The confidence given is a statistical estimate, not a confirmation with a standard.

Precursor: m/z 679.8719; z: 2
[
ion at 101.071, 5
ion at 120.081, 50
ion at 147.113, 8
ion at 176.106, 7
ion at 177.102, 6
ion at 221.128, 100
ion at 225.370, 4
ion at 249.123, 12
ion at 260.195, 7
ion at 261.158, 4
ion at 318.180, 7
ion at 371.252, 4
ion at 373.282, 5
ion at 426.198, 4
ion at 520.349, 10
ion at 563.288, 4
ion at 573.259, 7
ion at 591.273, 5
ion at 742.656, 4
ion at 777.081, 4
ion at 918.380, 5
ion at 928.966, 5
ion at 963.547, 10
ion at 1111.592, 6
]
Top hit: TFFGSEGLFLLK
How sure: 0.99
PTMs: none; Elemental formula: C67H99N13O17; Calculated mass: 1357.7282 Da; Precursor mass error: +0.8 ppm; Bond coverage: 6 of 11
Peak identities:
y1 +K 147.113
y2 +L 260.195
y3 +L 373.282
y4 +F 520.349
y9 963.547
b2 +TF 249.123
a2 221.128
internal LF 261.158
internal GLF 318.180
Imm-F 120.081

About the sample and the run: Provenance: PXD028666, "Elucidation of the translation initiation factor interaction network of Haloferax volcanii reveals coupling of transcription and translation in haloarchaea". The analysed material came from Haloferax volcanii. The sample: material: cytoplasmic extract, nickel affinity eluate; extract: His6-tag co-affinity isolation, tryptic digest. The protease used was trypsin. Mass spectrometer: LTQ Orbitrap Velos. Fragmentation method: HCD.